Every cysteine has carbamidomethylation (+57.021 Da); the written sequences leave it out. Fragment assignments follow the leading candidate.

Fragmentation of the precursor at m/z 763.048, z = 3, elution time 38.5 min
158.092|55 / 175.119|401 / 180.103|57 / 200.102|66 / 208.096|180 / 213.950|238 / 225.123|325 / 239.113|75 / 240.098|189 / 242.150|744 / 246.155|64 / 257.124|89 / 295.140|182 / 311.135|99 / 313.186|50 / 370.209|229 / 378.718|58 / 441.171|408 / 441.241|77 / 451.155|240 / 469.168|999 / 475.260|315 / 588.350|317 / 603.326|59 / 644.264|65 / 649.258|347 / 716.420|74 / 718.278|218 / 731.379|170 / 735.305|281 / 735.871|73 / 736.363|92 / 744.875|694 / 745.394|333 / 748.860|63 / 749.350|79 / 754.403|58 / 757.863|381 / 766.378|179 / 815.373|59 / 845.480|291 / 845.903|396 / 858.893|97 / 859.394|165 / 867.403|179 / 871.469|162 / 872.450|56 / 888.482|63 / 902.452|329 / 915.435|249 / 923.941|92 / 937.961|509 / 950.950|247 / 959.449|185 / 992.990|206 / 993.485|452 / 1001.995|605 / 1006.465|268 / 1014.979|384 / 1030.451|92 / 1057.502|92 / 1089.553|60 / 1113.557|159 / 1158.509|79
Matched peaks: nothing assigned
Proposed peptide: no confident match
Neutral mass: 2286.122 Da

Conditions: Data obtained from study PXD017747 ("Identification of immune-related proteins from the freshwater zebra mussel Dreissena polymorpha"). The sample was sourced from Dreissena polymorpha. Protein digestion was performed with trypsin. Measured on Q Exactive HF.